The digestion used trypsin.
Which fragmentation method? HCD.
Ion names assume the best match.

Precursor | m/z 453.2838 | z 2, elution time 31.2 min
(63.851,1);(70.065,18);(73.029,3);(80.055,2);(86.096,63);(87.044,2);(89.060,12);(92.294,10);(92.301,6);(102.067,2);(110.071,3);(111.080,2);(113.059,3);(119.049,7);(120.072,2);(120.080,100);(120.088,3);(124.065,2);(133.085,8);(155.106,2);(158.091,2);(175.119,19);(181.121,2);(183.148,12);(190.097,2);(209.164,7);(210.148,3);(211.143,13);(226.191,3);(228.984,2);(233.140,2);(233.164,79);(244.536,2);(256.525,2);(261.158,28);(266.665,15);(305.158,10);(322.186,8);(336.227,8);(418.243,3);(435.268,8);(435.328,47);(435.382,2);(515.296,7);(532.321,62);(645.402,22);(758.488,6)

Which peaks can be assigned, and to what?
y1 (175.119), y2 (322.186), y3 (435.268), y4 (532.321), y4++ (266.665), y5 (645.402), y6 (758.488), b2 (261.158), y1-NH3 (158.091), y2-NH3 (305.158), y3-NH3 (418.243), y4-NH3 (515.296), a2 (233.164), int. LP-CO (183.148), int. LP (211.143), Imm-P (70.065), Imm-L/I (86.096), Imm-F (120.080)

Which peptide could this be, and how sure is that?
FLLPLFR (0.99)

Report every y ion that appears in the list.
y1, y2, y3, y4, y5 and y6.